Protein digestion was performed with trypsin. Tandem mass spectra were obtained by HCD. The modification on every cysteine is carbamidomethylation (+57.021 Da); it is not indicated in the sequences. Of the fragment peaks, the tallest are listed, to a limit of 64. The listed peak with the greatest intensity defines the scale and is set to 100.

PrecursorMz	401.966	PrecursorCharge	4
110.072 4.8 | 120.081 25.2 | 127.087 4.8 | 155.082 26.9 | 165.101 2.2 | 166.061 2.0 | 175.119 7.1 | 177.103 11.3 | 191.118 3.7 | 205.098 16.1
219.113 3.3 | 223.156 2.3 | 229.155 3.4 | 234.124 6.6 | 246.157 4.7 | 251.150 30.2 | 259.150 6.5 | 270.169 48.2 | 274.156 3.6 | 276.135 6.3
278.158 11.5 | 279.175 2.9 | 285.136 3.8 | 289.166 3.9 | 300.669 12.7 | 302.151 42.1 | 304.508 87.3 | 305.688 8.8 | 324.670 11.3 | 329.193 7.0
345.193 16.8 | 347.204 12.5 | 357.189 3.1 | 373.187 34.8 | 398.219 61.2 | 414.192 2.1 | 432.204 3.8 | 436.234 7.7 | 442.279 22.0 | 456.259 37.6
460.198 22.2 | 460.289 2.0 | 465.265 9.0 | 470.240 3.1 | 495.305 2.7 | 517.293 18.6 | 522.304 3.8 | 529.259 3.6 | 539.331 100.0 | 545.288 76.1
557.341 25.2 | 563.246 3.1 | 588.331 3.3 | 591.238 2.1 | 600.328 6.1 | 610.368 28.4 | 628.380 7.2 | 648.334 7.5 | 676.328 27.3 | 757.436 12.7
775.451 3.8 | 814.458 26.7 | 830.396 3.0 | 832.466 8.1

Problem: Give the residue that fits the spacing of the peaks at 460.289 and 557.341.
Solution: The gap amounts to 97.052; the matching residue is proline (P) at residue mass 97.053.

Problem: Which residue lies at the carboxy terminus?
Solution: Arginine, symbol R.

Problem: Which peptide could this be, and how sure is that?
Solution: LHFFMPGFAPLTAR - 0.99

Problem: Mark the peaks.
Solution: y1 175.12, y2 246.16, y3 347.20, y4 460.29, y5 557.34, y5^2 279.18, y6 628.38, y7 775.45, y8 832.47, y9^2 465.27, b2 251.15, b3 398.22, b4 545.29, b5 676.33, b7 830.40, y3-H2O 329.19, y3-H2O^2 165.10, y4-H2O 442.28, y5-H2O 539.33, y5-H2O^2 270.17, y6-H2O 610.37, y6-H2O^2 305.69, y7-H2O 757.44, y8-H2O 814.46, y9-H2O^2 456.26, a2 223.16, a4 517.29, a5 648.33, internal-PG-CO 127.09, internal-PG 155.08, internal-GF-CO 177.10, internal-FA-CO 191.12, internal-GF 205.10, internal-FA 219.11, internal-GFA 276.14, internal-HF 285.14, internal-PGF 302.15, internal-PGFA 373.19, internal-HFF 432.20, internal-PGFAP 470.24, internal-HFFM 563.25, immonium H 110.07, immonium F 120.08

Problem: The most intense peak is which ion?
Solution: Ion y5-H2O is the peak at m/z 539.331: the last 5 residues (PLTAR), charge 1+ after loss of water.